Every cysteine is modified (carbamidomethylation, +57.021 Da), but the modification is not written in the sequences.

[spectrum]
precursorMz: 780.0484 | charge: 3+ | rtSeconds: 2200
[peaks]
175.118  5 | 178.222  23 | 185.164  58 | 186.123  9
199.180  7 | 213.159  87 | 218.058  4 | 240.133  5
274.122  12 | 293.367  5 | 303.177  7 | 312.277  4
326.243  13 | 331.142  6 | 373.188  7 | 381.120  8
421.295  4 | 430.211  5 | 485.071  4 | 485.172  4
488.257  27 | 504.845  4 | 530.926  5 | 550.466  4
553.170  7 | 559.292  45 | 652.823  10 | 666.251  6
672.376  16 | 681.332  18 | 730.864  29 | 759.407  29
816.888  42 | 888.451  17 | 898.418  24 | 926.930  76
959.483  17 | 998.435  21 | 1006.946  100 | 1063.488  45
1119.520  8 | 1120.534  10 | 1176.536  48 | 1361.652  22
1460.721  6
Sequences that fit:
#1 VLICGYGDVGKGCAESLAGQGAR - secure
Modified residues: only the fixed ones; Molecular formula: C97H160N30O33S2; Calculated monoisotopic mass: 2337.1206 Da; Mass error: +1.2 ppm; Explained intensity: 89%; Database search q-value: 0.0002; Taxon: Mycolicibacterium smegmatis; Precursor neutral mass: 2337.123 Da
Assignments: 175.118 (y1) | 185.164 (a2) | 186.123 (int(GK)) | 213.159 (b2) | 218.058 (int(CG)) | 274.122 (int(IC)) | 303.177 (y3) | 326.243 (b3) | 331.142 (int(ICG)) | 381.120 (int(CGY)) | 488.257 (y5) | 559.292 (y6) | 652.823 (y13(2+)) | 672.376 (y7) | 681.332 (y14(2+)) | 730.864 (y15(2+)) | 759.407 (y8) | 816.888 (y17(2+)) | 888.451 (y9) | 898.418 (y18(2+)) | 926.930 (y19(2+)) | 959.483 (y10) | 998.435 (y20-NH3(2+)) | 1006.946 (y20(2+)) | 1063.488 (y21(2+)) | 1119.520 (y11) | 1176.536 (y12) | 1361.652 (y14) | 1460.721 (y15)

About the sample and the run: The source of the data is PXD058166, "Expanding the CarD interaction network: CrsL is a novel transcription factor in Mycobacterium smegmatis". The sample material stems from Mycolicibacterium smegmatis. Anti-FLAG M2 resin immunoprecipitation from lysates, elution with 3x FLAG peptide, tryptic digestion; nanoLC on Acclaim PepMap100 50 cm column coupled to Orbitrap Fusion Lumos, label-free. The sample: material: cells; genotype: CarD-FLAG; treatment: anhydrotetracycline induction; dose: 1 ng/mL anhydrotetracycline; time: exponential phase (6 h); medium: Middlebrook 7H9 with 0.2% glycerol and 0.05% Tween 80; extract: anti-FLAG immunoprecipitation eluate. Enzyme used for proteolysis: trypsin. The peptide ions were fragmented by HCD; the mass spectrometer was Orbitrap Fusion Lumos.